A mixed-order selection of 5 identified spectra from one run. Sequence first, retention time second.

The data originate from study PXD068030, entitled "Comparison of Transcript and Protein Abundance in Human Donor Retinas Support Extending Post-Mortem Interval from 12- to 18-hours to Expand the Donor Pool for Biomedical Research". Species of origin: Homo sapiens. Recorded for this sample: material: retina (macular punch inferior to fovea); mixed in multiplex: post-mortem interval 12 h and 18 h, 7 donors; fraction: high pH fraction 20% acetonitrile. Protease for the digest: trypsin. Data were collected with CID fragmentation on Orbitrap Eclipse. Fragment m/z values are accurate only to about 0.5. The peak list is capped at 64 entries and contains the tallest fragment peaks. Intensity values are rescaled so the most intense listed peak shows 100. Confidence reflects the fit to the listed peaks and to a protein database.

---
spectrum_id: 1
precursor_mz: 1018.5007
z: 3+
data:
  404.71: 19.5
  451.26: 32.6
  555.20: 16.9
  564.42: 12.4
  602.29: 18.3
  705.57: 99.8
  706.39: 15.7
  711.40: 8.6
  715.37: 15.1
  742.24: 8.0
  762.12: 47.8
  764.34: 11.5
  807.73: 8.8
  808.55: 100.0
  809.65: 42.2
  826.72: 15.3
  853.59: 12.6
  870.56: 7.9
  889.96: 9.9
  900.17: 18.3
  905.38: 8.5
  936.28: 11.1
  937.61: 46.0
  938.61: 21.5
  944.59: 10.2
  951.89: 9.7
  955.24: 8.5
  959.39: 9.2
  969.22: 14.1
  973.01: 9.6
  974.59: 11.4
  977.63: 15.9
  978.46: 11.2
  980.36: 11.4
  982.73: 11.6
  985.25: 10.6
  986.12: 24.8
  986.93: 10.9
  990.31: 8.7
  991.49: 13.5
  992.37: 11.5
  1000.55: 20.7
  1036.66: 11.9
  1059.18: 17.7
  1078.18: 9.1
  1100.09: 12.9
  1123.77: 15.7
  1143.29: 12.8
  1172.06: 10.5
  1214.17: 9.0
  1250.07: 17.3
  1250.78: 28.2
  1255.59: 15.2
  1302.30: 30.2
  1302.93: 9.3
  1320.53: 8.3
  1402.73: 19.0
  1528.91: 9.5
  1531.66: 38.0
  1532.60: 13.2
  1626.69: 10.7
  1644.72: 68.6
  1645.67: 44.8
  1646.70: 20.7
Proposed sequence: SQEPLPDDDEEFELPEFVEPFLK[TMTpro]
Match confidence: very high
Runners-up: none close
Interpreted peaks:
y1+: 451.26
y2+: 564.42
y3+: 711.40
y4+: 808.55
y5+: 937.61
y6+: 1036.66
y9++: 705.57
y10++: 762.12
y11++: 826.72
y12++: 900.17
y18++: 1250.07
b5+: 555.20
b11+: 1255.59
b12+: 1402.73
b13+: 1531.66
b14+: 1644.72
b18++: 1059.18
b19++: 1123.77
b20++: 1172.06
b22++: 1302.30
b9-NH3+: 980.36
b14-H2O+: 1626.69
b17-H2O++: 1000.55
y4+ M+1: 809.65
y5+ M+1: 938.61
b13+ M+1: 1532.60
b14+ M+1: 1645.67
Retention time: 107.8 min

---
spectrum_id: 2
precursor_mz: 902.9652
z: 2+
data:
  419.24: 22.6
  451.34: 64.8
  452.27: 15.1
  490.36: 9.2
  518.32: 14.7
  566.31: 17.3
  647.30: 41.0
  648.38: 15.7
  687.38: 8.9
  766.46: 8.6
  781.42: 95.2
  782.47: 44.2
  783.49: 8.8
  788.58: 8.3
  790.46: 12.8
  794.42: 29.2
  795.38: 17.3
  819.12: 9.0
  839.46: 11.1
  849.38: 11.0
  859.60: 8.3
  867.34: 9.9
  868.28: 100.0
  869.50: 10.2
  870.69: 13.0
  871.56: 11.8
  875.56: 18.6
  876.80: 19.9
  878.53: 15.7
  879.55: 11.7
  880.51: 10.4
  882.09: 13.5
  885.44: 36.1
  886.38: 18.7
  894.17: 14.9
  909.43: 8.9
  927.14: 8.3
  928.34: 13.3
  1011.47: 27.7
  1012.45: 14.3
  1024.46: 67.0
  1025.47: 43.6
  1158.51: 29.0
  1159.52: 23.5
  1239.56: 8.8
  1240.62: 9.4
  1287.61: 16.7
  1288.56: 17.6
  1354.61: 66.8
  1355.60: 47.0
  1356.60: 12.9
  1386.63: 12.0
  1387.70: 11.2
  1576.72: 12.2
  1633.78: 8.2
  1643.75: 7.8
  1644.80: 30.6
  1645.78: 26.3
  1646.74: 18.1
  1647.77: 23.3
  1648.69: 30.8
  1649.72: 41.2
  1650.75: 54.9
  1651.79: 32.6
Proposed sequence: [TMTpro]-NVEFDDSQDK[TMTpro]
Match confidence: very high
Runners-up: none close
Interpreted peaks:
y1+: 451.34
y2+: 566.31
y4+: 781.42
y6+: 1011.47
y7+: 1158.51
y8+: 1287.61
y9+: 1386.63
b1+: 419.24
b2+: 518.32
b3+: 647.30
b4+: 794.42
b5+: 909.43
b6+: 1024.46
b8+: 1239.56
b9+: 1354.61
a2+: 490.36
a4+: 766.46
p-H2O++: 894.17
y1+ M+1: 452.27
b3+ M+1: 648.38
y4+ M+1: 782.47
b4+ M+1: 795.38
y6+ M+1: 1012.45
b6+ M+1: 1025.47
y7+ M+1: 1159.52
b9+ M+1: 1355.60
y9+ M+1: 1387.70
Retention time: 46.2 min

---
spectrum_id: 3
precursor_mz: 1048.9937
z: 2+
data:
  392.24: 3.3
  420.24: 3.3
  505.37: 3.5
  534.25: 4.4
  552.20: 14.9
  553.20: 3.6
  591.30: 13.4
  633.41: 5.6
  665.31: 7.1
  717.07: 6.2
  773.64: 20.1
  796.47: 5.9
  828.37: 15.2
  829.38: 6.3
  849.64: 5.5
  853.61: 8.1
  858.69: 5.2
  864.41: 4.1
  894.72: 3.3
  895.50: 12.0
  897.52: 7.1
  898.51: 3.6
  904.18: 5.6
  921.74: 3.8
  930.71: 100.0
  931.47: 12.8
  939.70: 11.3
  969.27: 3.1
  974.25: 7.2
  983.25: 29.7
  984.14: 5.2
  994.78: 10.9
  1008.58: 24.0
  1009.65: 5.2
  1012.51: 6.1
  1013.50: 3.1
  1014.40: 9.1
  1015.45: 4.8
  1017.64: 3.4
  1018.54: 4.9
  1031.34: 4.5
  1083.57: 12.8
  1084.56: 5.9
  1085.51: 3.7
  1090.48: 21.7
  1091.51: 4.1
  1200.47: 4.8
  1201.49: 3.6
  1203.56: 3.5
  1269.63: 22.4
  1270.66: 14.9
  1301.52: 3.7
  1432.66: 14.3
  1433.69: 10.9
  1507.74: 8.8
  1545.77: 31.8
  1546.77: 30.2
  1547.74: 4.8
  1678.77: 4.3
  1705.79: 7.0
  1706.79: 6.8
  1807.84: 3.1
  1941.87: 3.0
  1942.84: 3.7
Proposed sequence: [TMTpro]-SIQYTDAGEYIC[Carbamidomethyl]TASN
Match confidence: very high
Runners-up: none close
Interpreted peaks:
y5+: 552.20
y6+: 665.31
y7+: 828.37
y9+: 1014.40
y11+: 1200.47
y12+: 1301.52
b2+: 505.37
b3+: 633.41
b4+: 796.47
b5+: 897.52
b6+: 1012.51
b7+: 1083.57
b9+: 1269.63
b10+: 1432.66
b11+: 1545.77
y5-H2O+: 534.25
y5+ M+1: 553.20
y7+ M+1: 829.38
b5+ M+1: 898.51
b6+ M+1: 1013.50
y9+ M+1: 1015.45
b7+ M+1: 1084.56
y11+ M+1: 1201.49
b9+ M+1: 1270.66
b10+ M+1: 1433.69
b11+ M+1: 1546.77
Retention time: 65.4 min

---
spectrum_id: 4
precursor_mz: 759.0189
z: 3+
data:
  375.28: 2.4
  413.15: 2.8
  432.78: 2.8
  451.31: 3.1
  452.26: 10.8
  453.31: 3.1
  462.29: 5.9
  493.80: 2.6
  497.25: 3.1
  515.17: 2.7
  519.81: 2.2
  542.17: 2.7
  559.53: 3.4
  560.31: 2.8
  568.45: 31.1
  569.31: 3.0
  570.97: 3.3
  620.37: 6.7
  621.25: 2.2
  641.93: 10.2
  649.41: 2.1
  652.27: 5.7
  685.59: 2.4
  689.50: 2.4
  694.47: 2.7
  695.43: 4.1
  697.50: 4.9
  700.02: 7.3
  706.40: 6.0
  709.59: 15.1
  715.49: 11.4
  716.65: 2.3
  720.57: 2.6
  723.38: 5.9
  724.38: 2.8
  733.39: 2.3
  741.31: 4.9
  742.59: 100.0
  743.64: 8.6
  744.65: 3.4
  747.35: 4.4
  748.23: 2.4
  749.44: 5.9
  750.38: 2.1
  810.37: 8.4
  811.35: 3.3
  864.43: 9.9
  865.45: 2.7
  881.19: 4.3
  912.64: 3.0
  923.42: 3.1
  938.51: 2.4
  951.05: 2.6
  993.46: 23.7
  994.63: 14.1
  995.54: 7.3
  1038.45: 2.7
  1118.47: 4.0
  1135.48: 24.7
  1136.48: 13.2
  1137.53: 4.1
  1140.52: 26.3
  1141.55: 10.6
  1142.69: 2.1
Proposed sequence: [TMTpro]-FPAEDEFPDLSAHNNHM
Match confidence: very high
Runners-up: none close
Interpreted peaks:
y4+: 515.17
y5+: 652.27
y6+: 723.38
y7+: 810.37
y8+: 923.42
y8++: 462.29
y9+: 1038.45
y9++: 519.81
y10+: 1135.48
y10++: 568.45
y11++: 641.93
b1+: 452.26
b3+: 620.37
b4+: 749.44
b5+: 864.43
b6+: 993.46
b7+: 1140.52
b10++: 733.39
b16+++: 709.59
b1+ M+1: 453.31
b3+ M+1: 621.25
b4+ M+1: 750.38
y7+ M+1: 811.35
b5+ M+1: 865.45
b6+ M+1: 994.63
y10+ M+1: 1136.48
b7+ M+1: 1141.55
Retention time: 67.3 min

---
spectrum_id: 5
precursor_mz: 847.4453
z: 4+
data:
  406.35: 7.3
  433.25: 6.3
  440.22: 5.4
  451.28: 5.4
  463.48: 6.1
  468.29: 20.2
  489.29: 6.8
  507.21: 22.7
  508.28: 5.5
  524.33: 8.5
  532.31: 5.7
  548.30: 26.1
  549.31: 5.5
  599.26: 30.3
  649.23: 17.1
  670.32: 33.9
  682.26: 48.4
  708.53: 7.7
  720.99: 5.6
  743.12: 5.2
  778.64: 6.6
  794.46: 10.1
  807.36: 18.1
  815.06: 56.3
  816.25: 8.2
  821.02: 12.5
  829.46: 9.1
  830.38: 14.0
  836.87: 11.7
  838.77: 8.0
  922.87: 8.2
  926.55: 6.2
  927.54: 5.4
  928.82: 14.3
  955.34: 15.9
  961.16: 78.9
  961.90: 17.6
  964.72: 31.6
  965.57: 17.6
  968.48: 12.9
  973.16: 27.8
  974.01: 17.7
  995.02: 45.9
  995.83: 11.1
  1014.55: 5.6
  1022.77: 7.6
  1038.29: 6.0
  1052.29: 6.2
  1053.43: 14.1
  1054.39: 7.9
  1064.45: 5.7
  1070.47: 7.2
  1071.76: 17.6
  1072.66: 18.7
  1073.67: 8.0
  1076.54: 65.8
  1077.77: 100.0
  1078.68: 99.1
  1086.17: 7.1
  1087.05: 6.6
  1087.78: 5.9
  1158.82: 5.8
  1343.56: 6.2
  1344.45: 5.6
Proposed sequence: [TMTpro]-TTPPPGAQC[Carbamidomethyl]EVPASPQRPSRPGALPEQTR
Match confidence: very high
Runners-up: none close
Interpreted peaks:
y9+: 968.48
y18++: 973.16
y18+++: 649.23
y19++: 1022.77
y19+++: 682.26
y21+++: 778.64
y26+++: 928.82
y27+++: 961.16
b1+: 406.35
b2+: 507.21
b7+: 926.55
b16++: 961.90
b20+++: 807.36
b28+++: 1071.76
b2-H2O+: 489.29
b2+ M+1: 508.28
Retention time: 38.7 min